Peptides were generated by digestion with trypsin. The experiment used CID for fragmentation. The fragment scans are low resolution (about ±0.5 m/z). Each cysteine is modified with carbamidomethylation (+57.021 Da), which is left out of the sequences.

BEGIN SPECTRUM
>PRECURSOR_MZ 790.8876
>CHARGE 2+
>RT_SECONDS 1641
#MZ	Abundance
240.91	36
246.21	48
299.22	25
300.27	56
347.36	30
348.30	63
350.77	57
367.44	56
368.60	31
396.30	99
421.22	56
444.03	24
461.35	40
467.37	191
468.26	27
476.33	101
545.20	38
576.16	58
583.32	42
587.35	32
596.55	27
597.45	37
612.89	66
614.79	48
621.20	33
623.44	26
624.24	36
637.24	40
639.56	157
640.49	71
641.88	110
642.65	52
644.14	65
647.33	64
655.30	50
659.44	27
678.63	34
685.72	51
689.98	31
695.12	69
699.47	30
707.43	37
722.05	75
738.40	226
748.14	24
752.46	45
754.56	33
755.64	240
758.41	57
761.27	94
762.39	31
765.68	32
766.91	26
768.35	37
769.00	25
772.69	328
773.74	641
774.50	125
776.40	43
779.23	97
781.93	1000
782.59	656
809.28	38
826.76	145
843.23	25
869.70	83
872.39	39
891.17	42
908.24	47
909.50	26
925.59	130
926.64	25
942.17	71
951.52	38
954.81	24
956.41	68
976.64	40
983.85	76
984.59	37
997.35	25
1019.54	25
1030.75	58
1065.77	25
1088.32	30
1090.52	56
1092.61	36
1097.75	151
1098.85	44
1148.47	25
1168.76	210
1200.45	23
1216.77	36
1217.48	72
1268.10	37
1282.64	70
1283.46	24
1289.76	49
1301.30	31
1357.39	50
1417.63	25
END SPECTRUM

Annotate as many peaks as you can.
y2 +VK (246.21), y3 +T (347.36), y4 +E (476.33), y5 +Y (639.56), y6 +V (738.40), y7 +M (869.70), y9 +NN (1097.75), y10 +A (1168.76), y11^2 +N (641.88), b3 +QGL (299.22), b4-17 (396.30), b5-17 (467.37), b9-17 (925.59), b11-18 (1216.77), p-18^2 (781.93), b5-17 isotope (468.26), y5 isotope (640.49), b9-17 isotope (926.64), y9 isotope (1098.85)

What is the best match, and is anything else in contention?
QGLNANNMVYETVK, firm, 99%

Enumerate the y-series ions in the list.
y2, y3, y4, y5, y6, y7, y9, y10 and y11.

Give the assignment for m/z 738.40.
Identity of m/z 738.40: y6 - the last 6 residues (VYETVK), charge 1+.